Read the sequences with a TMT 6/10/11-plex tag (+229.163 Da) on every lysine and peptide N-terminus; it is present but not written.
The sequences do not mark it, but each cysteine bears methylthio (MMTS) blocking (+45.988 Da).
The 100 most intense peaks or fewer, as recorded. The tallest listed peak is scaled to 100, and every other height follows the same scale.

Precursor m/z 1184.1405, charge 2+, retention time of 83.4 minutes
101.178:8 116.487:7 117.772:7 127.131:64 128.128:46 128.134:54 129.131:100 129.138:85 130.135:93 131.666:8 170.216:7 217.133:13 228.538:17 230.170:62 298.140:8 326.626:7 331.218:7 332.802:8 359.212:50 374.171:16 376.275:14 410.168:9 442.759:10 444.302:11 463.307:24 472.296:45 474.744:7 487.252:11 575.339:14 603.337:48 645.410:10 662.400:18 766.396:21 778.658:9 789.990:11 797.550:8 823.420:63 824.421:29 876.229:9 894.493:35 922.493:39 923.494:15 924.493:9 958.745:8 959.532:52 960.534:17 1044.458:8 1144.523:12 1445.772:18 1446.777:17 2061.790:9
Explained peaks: y1 +K (376.275); y2 +S (463.307); y4 +AQ (662.400); y7 +PAE (959.532); y11 (1445.772); b1 +E (359.212); b2 +L (472.296); b3 +M (603.337); b4 +Y (766.396); b5 +G (823.420); b6 +V (922.493); a1 (331.218); a2 (444.302); a3 (575.339); a6 (894.493); internal PAE (298.140); internal PFE (374.171); internal PFEL (487.252); intact tag (230.170); reporter (127.131); reporter (128.128); reporter (128.134); reporter (129.131); reporter (129.138); reporter (130.135); b5 iso1 (824.421); b6 iso1 (923.494); b6 iso2 (924.493); y7 iso1 (960.534); y11 iso1 (1446.777)
Leading candidate: ELMYGVPFELPAEAQSK (secure, 99%)
Modified residues: only the fixed ones | Calculated mass: 2366.2598 Da | Precursor error: +2.8 ppm | Bond coverage: 10 of 16 | Protein: Pyruvate dehydrogenase E1 component subunit beta (PDHB, G1T9V1) | Residues: 203-219 | Protein's organism: Oryctolagus cuniculus

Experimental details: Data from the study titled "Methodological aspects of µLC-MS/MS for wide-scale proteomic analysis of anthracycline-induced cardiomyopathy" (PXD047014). Material from Oryctolagus cuniculus was analysed. Experimental condition: strain: New Zealand White; material: left ventricular myocardium; tmt channels: daunorubicin-treated and saline control, 3 animals each. Digestion protease: trypsin. MS2 spectra: HCD, acquired on Q Exactive.